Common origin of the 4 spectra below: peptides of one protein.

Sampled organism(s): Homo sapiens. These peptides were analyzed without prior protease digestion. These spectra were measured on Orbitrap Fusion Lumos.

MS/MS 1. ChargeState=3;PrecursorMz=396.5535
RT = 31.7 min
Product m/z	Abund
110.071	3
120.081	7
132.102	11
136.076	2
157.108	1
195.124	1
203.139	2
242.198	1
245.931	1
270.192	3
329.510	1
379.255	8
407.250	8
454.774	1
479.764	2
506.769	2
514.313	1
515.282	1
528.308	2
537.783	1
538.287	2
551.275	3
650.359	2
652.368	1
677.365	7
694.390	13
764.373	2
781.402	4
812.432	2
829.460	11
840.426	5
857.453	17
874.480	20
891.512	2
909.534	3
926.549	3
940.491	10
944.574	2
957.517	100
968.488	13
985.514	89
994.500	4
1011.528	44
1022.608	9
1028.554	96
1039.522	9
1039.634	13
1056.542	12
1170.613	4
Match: RLHMRYQAL (very strong, 99%)
Assignments:
m/z 110.071: imm H
m/z 132.102: y1
m/z 136.076: imm Y
m/z 195.124: b3-H2O^2+
m/z 203.139: y2
m/z 242.198: a2
m/z 270.192: b2
m/z 379.255: a3
m/z 407.250: b3
m/z 538.287: b4
m/z 650.359: y5
m/z 677.365: b5-NH3
m/z 694.390: b5
m/z 764.373: y6-NH3
m/z 781.402: y6
m/z 829.460: a6
m/z 840.426: b6-NH3
m/z 857.453: b6
m/z 957.517: a7
m/z 968.488: b7-NH3
m/z 985.514: b7
m/z 1028.554: a8
m/z 1039.522: b8-NH3
m/z 1056.542: b8

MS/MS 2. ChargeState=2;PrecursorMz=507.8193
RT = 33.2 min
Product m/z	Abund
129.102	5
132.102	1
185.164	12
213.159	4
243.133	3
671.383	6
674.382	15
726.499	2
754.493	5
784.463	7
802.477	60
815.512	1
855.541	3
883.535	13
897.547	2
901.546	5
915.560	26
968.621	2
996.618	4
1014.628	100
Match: VLKSRGIEL (very strong, 99%)
Assignments:
m/z 132.102: y1
m/z 185.164: a2
m/z 213.159: b2
m/z 243.133: y2-H2O
m/z 674.382: y6
m/z 726.499: a7
m/z 754.493: b7
m/z 784.463: y7-H2O
m/z 802.477: y7
m/z 855.541: a8
m/z 883.535: b8
m/z 897.547: y8-H2O
m/z 915.560: y8
m/z 1014.628: p

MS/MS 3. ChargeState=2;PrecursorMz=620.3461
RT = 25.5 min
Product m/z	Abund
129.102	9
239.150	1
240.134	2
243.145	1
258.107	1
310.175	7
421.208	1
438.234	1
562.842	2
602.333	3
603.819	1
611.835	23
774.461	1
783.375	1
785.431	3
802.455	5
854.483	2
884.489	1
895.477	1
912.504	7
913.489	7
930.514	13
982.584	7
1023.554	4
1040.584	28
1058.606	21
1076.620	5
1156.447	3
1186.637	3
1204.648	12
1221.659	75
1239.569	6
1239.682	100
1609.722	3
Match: QEKRFIQKY (very strong, 99%)
Assignments:
m/z 258.107: b2
m/z 310.175: y2
m/z 421.208: y3-NH3
m/z 438.234: y3
m/z 611.835: p-NH3^2+
m/z 774.461: a6
m/z 785.431: b6-NH3
m/z 802.455: b6
m/z 854.483: y6
m/z 912.504: b7-H2O
m/z 913.489: b7-NH3
m/z 930.514: b7
m/z 982.584: y7
m/z 1058.606: b8
m/z 1239.682: p

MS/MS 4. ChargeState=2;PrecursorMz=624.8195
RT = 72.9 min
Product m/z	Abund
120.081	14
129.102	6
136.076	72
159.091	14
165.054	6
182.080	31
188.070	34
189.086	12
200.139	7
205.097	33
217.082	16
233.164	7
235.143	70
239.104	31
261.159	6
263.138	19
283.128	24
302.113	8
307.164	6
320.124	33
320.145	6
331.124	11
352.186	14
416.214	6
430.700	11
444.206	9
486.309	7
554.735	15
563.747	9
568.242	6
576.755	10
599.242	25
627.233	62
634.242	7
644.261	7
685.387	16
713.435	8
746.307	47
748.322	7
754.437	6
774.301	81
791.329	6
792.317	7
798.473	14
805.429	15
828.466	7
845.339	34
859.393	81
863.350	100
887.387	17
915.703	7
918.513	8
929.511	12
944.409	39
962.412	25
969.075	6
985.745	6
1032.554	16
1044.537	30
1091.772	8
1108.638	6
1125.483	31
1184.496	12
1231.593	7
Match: SENIKLLMDW (very strong, 99%)
Assignments:
m/z 159.091: imm W
m/z 189.086: a2
m/z 205.097: y1
m/z 217.082: b2
m/z 302.113: y2-H2O
m/z 320.124: y2
m/z 331.124: b3
m/z 416.214: a4
m/z 444.206: b4
m/z 685.387: b6
m/z 798.473: b7
m/z 805.429: y6
m/z 918.513: y7
m/z 929.511: b8
m/z 1032.554: y8
m/z 1044.537: b9

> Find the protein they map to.
Abnormal spindle-like microcephaly-associated protein (ASPM, Q8IZT6).